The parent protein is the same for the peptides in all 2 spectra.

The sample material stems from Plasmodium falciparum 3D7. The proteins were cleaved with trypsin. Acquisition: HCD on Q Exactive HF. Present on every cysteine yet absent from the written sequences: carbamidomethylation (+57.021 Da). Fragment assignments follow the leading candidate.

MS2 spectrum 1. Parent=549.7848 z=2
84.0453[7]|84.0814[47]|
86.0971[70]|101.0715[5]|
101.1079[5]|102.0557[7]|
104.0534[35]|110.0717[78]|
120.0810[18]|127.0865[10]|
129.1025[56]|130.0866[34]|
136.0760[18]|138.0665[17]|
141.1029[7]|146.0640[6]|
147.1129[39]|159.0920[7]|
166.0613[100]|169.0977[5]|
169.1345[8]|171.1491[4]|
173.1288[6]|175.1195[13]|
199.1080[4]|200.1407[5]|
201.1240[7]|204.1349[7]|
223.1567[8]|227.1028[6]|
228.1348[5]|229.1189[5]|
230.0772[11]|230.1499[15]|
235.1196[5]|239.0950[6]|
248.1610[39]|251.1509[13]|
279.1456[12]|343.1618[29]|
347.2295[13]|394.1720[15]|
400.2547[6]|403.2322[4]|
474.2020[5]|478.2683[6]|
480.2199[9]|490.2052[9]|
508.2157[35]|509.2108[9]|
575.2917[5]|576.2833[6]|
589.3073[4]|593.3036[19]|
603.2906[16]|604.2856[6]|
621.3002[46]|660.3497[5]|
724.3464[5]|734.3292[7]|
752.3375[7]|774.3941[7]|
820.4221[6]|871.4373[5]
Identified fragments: 147.11 (y1), 248.16 (y2), 347.23 (y3), 478.27 (y4), 820.42 (y7), 166.06 (b1), 279.15 (b2), 394.17 (b3), 508.22 (b4), 621.30 (b5), 752.34 (b6), 129.10 (y1-H2O), 130.09 (y1-NH3), 230.15 (y2-H2O), 490.21 (b4-H2O), 603.29 (b5-H2O), 734.33 (b6-H2O), 138.07 (a1), 251.15 (a2), 480.22 (a4), 593.30 (a5), 724.35 (a6), 173.13 (internal VT-CO), 200.14 (internal NL-CO), 201.12 (internal VT), 228.13 (internal NL), 229.12 (internal LD), 230.08 (internal DN), 343.16 (internal LDN), 474.20 (internal DNLM), 84.08 (K-NH3 immonium), 86.10 (L/I immonium), 101.11 (K immonium), 104.05 (M immonium), 110.07 (H immonium)
Peptide: (fo)-HLDNLMVTK
Probability: 90%

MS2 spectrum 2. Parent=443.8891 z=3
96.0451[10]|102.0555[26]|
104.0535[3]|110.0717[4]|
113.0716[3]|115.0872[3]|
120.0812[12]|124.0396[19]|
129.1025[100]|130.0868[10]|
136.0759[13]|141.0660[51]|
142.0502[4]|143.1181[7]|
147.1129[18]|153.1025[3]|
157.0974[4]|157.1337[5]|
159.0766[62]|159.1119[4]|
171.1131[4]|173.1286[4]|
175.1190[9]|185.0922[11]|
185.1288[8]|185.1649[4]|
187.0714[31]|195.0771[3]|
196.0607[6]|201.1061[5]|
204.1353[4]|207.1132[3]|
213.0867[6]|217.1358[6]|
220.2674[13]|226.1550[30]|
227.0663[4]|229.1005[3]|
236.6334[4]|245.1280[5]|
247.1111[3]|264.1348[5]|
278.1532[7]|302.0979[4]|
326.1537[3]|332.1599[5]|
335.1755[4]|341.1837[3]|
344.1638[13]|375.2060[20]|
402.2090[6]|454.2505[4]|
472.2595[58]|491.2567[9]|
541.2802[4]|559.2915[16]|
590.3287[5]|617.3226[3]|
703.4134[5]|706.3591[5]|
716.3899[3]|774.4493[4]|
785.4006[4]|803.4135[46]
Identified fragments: 147.11 (y1), 278.15 (y2), 375.21 (y3), 472.26 (y4), 236.63 (y4 2+), 559.29 (y5), 706.36 (y6), 803.41 (y7), 402.21 (y7 2+), 187.07 (b2), 302.10 (b3), 129.10 (y1-H2O), 130.09 (y1-NH3), 454.25 (y4-H2O), 541.28 (y5-H2O), 785.40 (y7-H2O), 159.08 (a2), 157.10 (internal SP-CO), 185.09 (internal SP), 201.11 (internal PM-CO), 213.09 (internal DP), 217.14 (internal PF-CO), 226.16 (internal PK), 229.10 (internal PM), 245.13 (internal PF), 326.15 (internal PPM), 332.16 (internal PFS), 341.18 (internal DPK), 102.06 (E immonium), 104.05 (M immonium), 120.08 (F immonium)
Peptide: GEDPKPFSPPMK
Probability: 99%

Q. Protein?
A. phosphatidylinositol 3-kinase (PF3D7_0515300, Q8I3V5).